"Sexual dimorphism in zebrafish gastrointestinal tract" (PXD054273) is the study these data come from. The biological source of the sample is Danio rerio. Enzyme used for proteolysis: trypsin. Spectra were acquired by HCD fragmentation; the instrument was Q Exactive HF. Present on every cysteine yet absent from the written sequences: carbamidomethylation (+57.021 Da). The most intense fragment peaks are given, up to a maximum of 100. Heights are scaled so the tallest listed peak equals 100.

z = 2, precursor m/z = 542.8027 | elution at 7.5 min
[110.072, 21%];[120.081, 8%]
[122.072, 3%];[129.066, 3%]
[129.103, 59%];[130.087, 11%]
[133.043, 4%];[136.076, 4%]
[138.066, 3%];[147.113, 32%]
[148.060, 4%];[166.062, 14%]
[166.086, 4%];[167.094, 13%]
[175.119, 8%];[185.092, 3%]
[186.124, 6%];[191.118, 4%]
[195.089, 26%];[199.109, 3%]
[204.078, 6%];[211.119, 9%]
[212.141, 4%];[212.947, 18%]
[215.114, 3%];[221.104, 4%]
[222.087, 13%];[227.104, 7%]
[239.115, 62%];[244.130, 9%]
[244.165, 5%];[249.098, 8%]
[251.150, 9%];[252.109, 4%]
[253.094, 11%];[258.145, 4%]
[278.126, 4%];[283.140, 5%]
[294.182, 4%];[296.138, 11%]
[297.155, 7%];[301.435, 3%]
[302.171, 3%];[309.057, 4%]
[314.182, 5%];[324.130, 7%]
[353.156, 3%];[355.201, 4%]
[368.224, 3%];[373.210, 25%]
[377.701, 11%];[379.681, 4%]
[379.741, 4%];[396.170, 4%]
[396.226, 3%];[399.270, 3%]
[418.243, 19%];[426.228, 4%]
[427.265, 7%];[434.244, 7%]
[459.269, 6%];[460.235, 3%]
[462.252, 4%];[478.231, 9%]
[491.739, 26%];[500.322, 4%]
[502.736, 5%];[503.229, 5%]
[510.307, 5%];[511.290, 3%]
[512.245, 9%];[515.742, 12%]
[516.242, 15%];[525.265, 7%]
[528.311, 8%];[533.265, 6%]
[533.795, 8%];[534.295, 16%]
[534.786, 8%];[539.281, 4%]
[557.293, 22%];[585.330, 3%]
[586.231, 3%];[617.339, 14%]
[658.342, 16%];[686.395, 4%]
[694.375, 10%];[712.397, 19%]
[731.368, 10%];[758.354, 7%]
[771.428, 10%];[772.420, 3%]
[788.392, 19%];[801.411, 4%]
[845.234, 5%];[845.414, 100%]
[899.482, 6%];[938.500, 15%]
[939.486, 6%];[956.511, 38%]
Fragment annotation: 147.11: y1, 373.21: y3, 460.24: y4, 557.29: y5, 658.34: y6, 771.43: y7, 899.48: y8, 956.51: y9, 186.12: b2, 314.18: b3, 427.27: b4, 528.31: b5, 712.40: b7, 938.50: b9, 129.10: y1-H2O, 130.09: y1-NH3, 258.15: y2-H2O, 355.20: y3-H2O, 539.28: y5-H2O, 377.70: y7-NH3 2+, 939.49: y9-NH3, 297.16: b3-NH3, 510.31: b5-H2O, 511.29: b5-NH3, 694.38: b7-H2O, 396.23: b8-H2O 2+, 399.27: a4, 500.32: a5, 533.80: precursor-H2O 2+, 534.30: precursor-NH3 2+
Top hit: KGQITPSPEK - confident
Molecular formula: C47H81N13O16; Calculated monoisotopic mass: 1083.5924 Da; Precursor mass error: -1.5 ppm; Backbone bonds with an ion: 8 of 9; Source protein: Bloodthirsty-related gene family, member 31 (btr31, A0A0R4IVY0); Taxon: Danio rerio; Measured neutral mass: 1083.591 Da; Stretches of unproven order: P8-E9